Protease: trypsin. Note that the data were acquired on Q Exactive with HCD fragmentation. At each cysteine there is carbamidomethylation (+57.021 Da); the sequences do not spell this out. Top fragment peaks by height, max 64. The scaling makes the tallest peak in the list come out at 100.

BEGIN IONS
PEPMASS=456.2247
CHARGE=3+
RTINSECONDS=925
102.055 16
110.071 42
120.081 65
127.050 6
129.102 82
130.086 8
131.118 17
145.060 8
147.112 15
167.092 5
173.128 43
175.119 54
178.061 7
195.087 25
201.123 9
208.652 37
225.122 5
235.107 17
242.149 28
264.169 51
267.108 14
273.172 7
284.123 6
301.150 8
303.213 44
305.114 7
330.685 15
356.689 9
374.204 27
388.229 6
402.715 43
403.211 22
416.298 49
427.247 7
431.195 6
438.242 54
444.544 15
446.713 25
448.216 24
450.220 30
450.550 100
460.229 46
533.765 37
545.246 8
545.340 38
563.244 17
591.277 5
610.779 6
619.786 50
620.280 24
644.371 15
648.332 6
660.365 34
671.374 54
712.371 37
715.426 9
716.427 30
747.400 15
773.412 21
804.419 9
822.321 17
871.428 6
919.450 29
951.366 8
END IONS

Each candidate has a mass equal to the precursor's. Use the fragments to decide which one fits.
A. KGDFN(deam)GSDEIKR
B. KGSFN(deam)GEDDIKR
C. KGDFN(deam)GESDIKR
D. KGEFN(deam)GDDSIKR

A.

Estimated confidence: 99%
Peak labels: 102.055 [imm(E)] | 120.081 [imm(F)] | 127.050 [int GS-H2O] | 145.060 [int GS] | 175.119 [y(1)] | 208.652 [y(3)^2] | 264.169 [y(4)-H2O^2] | 273.172 [y(4)^2] | 284.123 [b(3)-NH3] | 301.150 [b(3)] | 303.213 [y(2)] | 330.685 [y(5)^2] | 374.204 [y(6)^2] | 402.715 [y(7)^2] | 416.298 [y(3)] | 431.195 [b(4)-NH3] | 448.216 [b(4)] | 450.220 [parent-H2O^3] | 450.550 [parent-NH3^3] | 460.229 [y(8)^2] | 533.765 [y(9)^2] | 545.340 [y(4)] | 563.244 [b(5)] | 591.277 [y(10)^2] | 610.779 [y(11)-H2O^2] | 619.786 [y(11)^2] | 660.365 [y(5)] | 747.400 [y(6)] | 804.419 [y(7)] | 822.321 [b(8)] | 919.450 [y(8)] | 951.366 [b(9)]